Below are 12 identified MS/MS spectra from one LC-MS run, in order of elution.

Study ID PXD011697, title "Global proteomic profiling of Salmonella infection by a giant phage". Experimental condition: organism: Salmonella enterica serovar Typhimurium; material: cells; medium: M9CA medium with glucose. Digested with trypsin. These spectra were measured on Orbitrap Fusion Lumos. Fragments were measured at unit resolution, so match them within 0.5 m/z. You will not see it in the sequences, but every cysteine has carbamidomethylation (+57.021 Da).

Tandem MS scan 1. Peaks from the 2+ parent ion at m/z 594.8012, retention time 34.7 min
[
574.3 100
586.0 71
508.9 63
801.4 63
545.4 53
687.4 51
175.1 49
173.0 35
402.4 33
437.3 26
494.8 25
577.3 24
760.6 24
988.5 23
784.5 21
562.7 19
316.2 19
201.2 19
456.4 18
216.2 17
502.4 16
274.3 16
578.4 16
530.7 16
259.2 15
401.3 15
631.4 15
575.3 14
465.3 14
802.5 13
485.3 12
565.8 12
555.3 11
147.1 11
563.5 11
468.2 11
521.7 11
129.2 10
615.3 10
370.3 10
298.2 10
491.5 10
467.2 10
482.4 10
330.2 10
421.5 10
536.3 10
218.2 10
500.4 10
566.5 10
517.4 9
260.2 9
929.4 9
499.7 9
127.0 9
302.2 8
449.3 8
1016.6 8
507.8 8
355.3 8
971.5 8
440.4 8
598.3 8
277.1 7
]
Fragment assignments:
- 173.0: b2
- 175.1: y1
- 274.3: y2
- 370.3: b4-H2O
- 401.3: y7++
- 402.4: y3
- 465.3: y8++
- 502.4: b5
- 508.9: y9++
- 517.4: y4
- 566.5: y10++
- 574.3: y5
- 575.3: y5 M+1
- 586.0: precursor-H2O++
- 598.3: b6-NH3
- 615.3: b6
- 687.4: y6
- 784.5: y7-NH3
- 801.4: y7
- 802.5: y7 M+1
- 929.4: y8
- 1016.6: y9
Best hit: GDSQNLGDKVR
Reliability: 99%
Next best: none

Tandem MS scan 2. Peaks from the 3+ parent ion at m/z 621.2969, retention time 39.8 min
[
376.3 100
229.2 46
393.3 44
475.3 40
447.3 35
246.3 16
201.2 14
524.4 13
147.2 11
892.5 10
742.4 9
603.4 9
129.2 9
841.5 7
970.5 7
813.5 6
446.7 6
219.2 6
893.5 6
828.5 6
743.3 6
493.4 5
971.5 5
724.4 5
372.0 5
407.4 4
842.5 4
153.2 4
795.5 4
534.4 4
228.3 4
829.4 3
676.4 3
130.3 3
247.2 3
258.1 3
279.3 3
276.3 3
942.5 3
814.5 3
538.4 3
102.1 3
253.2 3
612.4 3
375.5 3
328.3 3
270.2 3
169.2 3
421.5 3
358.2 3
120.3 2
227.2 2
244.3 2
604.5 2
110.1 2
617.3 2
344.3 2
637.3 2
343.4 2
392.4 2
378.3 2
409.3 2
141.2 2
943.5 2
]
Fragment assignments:
- 129.2: y1-H2O
- 147.2: y1
- 253.2: b2-NH3
- 258.1: y2-H2O
- 270.2: b2
- 276.3: y2
- 534.4: b10++
- 538.4: y4
- 637.3: y5
- 742.4: b7
- 743.3: b7 M+1
- 795.5: y7
- 841.5: b8
- 842.5: b8 M+1
- 892.5: y8
- 893.5: y8 M+1
- 970.5: b9
- 971.5: b9 M+1
Best hit: LRPCTGGVEPASVM[Oxidation]DEK
Reliability: 90%
Next best: none

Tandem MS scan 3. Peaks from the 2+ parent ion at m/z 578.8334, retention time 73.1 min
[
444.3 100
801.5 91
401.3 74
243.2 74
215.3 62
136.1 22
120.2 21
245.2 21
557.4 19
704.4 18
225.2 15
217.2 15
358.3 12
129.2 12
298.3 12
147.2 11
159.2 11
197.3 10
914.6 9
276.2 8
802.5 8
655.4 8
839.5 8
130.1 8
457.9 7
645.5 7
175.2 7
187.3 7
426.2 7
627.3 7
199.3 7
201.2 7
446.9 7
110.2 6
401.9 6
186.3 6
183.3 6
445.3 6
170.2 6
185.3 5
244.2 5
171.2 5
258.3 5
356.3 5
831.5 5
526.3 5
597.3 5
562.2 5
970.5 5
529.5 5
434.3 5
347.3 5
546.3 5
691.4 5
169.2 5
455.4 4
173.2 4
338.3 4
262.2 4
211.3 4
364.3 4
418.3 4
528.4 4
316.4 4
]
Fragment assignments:
- 120.2: immonium F
- 129.2: y1-H2O
- 147.2: y1
- 215.3: a2
- 225.2: b2-H2O
- 243.2: b2
- 276.2: y2
- 338.3: b3-H2O
- 347.3: y3
- 356.3: b3
- 401.3: y7++
- 426.2: y4-H2O
- 444.3: y4
- 445.3: y4 M+1
- 457.9: y8++
- 557.4: y5
- 704.4: y6
- 801.5: y7
- 802.5: y7 M+1
- 914.6: y8
Best hit: ELLPFIPAEK
Reliability: 99%
Next best: none

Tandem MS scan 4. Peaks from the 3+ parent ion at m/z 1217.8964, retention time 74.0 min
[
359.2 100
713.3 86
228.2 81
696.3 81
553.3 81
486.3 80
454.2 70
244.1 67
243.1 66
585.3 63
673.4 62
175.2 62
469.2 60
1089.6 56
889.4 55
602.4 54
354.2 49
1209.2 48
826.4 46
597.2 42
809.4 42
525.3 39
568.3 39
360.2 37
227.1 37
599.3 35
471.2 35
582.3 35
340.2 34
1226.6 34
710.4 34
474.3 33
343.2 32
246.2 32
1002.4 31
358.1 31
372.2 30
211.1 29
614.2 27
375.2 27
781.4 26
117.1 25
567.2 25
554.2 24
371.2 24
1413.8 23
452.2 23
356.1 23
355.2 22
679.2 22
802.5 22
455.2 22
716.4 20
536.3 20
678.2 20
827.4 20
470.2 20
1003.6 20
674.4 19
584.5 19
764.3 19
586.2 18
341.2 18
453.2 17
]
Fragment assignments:
- 175.2: y1
- 211.1: b2-NH3
- 228.2: b2
- 246.2: y2
- 343.2: b3
- 359.2: y3
- 471.2: b4
- 474.3: y4
- 567.2: b5-H2O
- 568.3: b5-NH3
- 585.3: b5
- 586.2: b5 M+1
- 602.4: y5
- 673.4: y6
- 674.4: y6 M+1
- 696.3: b6-NH3
- 713.3: b6
- 802.5: y7
- 809.4: b7-NH3
- 826.4: b7
- 827.4: b7 M+1
- 889.4: y8
- 1002.4: y9
- 1089.6: y10
- 1226.6: y11
- 1413.8: y24++
Best hit: VQDQNQIPELNVYQCGTYQM[Oxidation]HSLSEAQDIAR
Reliability: 99%
Next best: none

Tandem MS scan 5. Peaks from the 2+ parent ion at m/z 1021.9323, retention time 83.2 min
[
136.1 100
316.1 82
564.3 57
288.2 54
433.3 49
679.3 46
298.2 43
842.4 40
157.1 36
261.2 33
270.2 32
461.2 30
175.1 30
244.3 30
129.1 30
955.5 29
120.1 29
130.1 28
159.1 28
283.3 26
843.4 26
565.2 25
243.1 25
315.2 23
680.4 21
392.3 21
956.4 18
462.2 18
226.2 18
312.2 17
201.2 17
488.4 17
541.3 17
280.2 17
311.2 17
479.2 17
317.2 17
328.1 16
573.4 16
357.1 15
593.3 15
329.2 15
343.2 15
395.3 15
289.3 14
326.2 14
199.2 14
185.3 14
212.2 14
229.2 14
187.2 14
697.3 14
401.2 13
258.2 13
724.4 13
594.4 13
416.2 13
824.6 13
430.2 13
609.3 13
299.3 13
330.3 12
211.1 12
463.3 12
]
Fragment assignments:
- 120.1: immonium F
- 129.1: y1-H2O
- 136.1: immonium Y
- 159.1: immonium W
- 261.2: y2
- 288.2: a2
- 298.2: b2-H2O
- 316.1: b2
- 416.2: y4-NH3
- 433.3: y4
- 461.2: b3-H2O
- 479.2: b3
- 564.3: y5
- 565.2: y5 M+1
- 679.3: y6
- 680.4: y6 M+1
- 697.3: b5
- 842.4: y7
- 843.4: y7 M+1
- 955.5: y8
- 956.4: y8 M+1
Best hit: EWYFANNYIYDMGDNK
Reliability: 99%
Next best: none

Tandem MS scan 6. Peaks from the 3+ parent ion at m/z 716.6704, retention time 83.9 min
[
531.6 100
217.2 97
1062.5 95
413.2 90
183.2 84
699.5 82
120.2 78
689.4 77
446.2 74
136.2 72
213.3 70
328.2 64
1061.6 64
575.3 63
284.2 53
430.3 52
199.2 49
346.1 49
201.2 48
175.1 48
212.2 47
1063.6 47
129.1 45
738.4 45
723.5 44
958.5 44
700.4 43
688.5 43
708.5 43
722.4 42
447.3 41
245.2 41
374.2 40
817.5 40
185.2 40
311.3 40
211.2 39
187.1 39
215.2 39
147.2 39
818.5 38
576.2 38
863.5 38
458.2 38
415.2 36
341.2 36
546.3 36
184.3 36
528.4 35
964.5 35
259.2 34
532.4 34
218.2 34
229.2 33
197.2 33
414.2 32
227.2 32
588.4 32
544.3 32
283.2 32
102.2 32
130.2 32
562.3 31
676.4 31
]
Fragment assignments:
- 120.2: immonium F
- 175.1: y1
- 346.1: b3
- 446.2: y4
- 531.6: y9++
- 544.3: b10++
- 562.3: b5
- 575.3: y5
- 688.5: y6
- 817.5: y7
- 958.5: b9
- 964.5: y8
- 1061.6: y9
Best hit: SEESEIPDAEPFELEGLTR
Reliability: 99%
Next best: none

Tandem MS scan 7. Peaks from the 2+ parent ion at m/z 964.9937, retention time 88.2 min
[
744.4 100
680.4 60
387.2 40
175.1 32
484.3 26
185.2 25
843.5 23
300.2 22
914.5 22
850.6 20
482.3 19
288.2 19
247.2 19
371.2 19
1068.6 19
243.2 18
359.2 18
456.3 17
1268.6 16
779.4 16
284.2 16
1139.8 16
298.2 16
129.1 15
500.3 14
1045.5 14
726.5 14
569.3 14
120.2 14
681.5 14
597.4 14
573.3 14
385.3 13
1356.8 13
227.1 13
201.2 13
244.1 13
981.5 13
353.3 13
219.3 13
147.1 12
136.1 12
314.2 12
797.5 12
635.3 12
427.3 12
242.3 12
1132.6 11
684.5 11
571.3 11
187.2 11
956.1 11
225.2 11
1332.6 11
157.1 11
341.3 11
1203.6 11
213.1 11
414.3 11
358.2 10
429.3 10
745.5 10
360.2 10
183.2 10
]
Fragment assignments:
- 157.1: y1-H2O or a2
- 175.1: y1
- 185.2: b2
- 298.2: b3
- 387.2: y3
- 427.3: b4
- 456.3: a5
- 484.3: b5
- 569.3: a6
- 597.4: b6
- 726.5: b7
- 744.4: y6
- 745.5: y6 M+1
- 779.4: b8-H2O
- 797.5: b8
- 843.5: y7
- 914.5: y8
- 956.1: precursor-H2O++
- 1045.5: y9
- 1068.6: b11-H2O
- 1132.6: y10
- 1203.6: y11
- 1332.6: y12
Best hit: ALIEGIEASMAVPLM[Oxidation]PDR
Reliability: 99%
Next best: none

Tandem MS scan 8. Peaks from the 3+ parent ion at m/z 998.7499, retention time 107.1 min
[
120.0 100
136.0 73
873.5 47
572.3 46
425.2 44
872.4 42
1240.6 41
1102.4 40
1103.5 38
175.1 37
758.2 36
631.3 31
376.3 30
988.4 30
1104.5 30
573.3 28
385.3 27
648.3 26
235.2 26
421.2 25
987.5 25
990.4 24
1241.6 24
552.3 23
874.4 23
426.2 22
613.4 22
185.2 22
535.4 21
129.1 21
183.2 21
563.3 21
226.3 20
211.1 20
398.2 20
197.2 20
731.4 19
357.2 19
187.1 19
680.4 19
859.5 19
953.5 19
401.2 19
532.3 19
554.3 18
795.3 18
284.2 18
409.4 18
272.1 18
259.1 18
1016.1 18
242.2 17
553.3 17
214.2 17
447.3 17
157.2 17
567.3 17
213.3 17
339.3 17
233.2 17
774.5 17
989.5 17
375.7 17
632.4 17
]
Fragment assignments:
- 136.0: immonium Y
- 157.2: y1-H2O
- 175.1: y1
- 187.1: b2-H2O
- 213.3: y3++
- 421.2: b4
- 425.2: y3
- 535.4: b5
- 554.3: y4-H2O
- 572.3: y4
- 631.3: b6-NH3
- 632.4: b6-NH3 M+1
- 648.3: b6
- 758.2: y6
- 795.3: b7
- 872.4: y7
- 987.5: y8
- 1102.4: y9
Best hit: M[Oxidation]GTDNLFQTGFDFSDSLDDNGEFSYR
Reliability: 90%
Next best: none

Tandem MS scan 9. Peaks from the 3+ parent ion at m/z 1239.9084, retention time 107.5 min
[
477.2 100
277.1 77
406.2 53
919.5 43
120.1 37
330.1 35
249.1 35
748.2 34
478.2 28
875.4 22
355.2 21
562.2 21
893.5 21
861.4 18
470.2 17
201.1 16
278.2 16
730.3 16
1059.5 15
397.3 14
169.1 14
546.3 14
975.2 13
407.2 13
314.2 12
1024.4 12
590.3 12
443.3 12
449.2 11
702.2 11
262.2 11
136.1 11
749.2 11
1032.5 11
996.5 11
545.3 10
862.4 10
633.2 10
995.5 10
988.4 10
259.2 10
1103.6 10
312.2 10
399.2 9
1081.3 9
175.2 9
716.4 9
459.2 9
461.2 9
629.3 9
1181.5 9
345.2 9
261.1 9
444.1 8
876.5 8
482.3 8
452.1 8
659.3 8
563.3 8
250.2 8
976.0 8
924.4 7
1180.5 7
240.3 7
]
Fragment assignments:
- 120.1: immonium F
- 136.1: immonium Y
- 175.2: y1
- 249.1: a2
- 259.2: b2-H2O
- 262.2: y2
- 277.1: b2
- 330.1: y5++
- 399.2: y3
- 406.2: b3
- 407.2: b3 M+1
- 449.2: a4
- 459.2: b4-H2O
- 477.2: b4
- 478.2: b4 M+1
- 546.3: y4
- 590.3: b5
- 659.3: y5
- 875.4: y7
- 876.5: y7 M+1
- 893.5: y16++
- 975.2: y17++
- 988.4: y8
- 1024.4: y18++
- 1059.5: y9
- 1081.3: y29+++
Best hit: FEEAIPAADDYDLYGVYPAIDACVALSELM[Oxidation]HSR
Reliability: 90%
Next best: none

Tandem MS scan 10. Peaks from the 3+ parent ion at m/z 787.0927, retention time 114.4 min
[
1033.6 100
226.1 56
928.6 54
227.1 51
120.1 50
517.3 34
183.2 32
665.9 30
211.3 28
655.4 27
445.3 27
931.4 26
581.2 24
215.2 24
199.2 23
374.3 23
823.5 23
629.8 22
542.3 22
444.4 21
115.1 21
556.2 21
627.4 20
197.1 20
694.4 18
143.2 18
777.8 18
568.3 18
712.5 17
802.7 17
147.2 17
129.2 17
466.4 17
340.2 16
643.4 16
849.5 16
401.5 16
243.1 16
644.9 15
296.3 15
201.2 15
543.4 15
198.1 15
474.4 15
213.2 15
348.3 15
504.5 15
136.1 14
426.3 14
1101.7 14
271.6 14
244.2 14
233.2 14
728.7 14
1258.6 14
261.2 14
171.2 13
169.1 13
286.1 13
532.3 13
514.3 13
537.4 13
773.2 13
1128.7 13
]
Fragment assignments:
- 120.1: immonium F
- 129.2: y1-H2O
- 143.2: a2
- 147.2: y1
- 171.2: b2
- 466.4: b5
- 517.3: y9++
- 537.4: a6
- 542.3: b10-H2O++
- 581.2: y5
- 629.8: y11++
- 694.4: y6 or y12++
- 712.5: b7 or b13++
- 823.5: y7
- 1033.6: y9
- 1101.7: b10
- 1258.6: y11
Best hit: GLPVVVM[Oxidation]IFEPQPLELFATDK
Reliability: 90%
Next best: none

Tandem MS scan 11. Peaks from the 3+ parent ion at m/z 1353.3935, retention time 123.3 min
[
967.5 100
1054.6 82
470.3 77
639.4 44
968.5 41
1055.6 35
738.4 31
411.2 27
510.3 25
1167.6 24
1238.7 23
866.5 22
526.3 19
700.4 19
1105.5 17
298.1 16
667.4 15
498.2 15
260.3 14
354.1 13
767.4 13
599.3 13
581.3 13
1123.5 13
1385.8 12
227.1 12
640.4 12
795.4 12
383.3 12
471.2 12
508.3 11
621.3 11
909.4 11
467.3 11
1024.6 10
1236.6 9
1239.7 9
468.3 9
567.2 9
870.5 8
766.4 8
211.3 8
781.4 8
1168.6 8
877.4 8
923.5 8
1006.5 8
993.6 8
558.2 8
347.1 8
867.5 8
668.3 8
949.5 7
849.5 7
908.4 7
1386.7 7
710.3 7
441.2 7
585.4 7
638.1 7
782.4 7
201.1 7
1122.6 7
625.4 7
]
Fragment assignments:
- 201.1: a2
- 260.3: y2
- 298.1: a3
- 470.3: y4
- 471.2: y4 M+1
- 498.2: a5
- 526.3: b5
- 581.3: y5-H2O
- 599.3: y5
- 621.3: b6-H2O
- 639.4: b6
- 640.4: b6 M+1
- 700.4: y6
- 710.3: a7
- 738.4: b7
- 767.4: a8
- 795.4: b8
- 866.5: b9
- 867.5: b9 M+1
- 870.5: y8
- 923.5: b10
- 949.5: y9-H2O
- 967.5: y9
- 968.5: y9 M+1
- 1006.5: b11-H2O
- 1024.6: b11
- 1054.6: y10
- 1055.6: y10 M+1
- 1105.5: b12-H2O
- 1123.5: b12
- 1167.6: y11
- 1168.6: y11 M+1
- 1236.6: b13
- 1238.7: y12
- 1239.7: y12 M+1
- 1385.8: y13
- 1386.7: y13 M+1
Best hit: EVPEAIVGAGTVLNPQQLAEVTEAGAQFAISPGLTEPLLK
Reliability: 90%
Next best: none

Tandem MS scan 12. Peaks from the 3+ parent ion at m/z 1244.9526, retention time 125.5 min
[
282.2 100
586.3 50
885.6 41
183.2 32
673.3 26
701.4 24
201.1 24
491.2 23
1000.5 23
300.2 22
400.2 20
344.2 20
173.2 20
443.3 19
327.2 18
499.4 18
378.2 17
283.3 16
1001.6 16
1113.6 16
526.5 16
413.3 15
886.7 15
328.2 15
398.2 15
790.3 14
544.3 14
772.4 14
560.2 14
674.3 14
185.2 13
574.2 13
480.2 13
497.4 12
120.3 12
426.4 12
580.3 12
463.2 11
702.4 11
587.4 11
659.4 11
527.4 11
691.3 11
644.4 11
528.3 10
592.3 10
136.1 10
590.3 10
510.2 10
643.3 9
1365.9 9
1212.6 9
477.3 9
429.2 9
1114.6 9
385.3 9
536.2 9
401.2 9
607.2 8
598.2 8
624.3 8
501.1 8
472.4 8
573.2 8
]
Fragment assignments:
- 136.1: immonium Y
- 173.2: a2
- 183.2: b2-H2O
- 201.1: b2
- 282.2: b3-H2O
- 300.2: b3
- 385.3: a4
- 400.2: y3
- 413.3: b4
- 499.4: y4
- 510.2: b5-H2O
- 586.3: y5
- 587.4: y5 M+1
- 643.3: b6
- 701.4: y6
- 702.4: y6 M+1
- 772.4: b7-H2O
- 790.3: b7
- 885.6: y8
- 886.7: y8 M+1
- 1000.5: y9
- 1001.6: y9 M+1
- 1113.6: y10
- 1114.6: y10 M+1
- 1212.6: y11
Best hit: VTVIDDFITPDNVAGYM[Oxidation]NAGFTYVIDAIDSVRPK
Reliability: 90%
Next best: none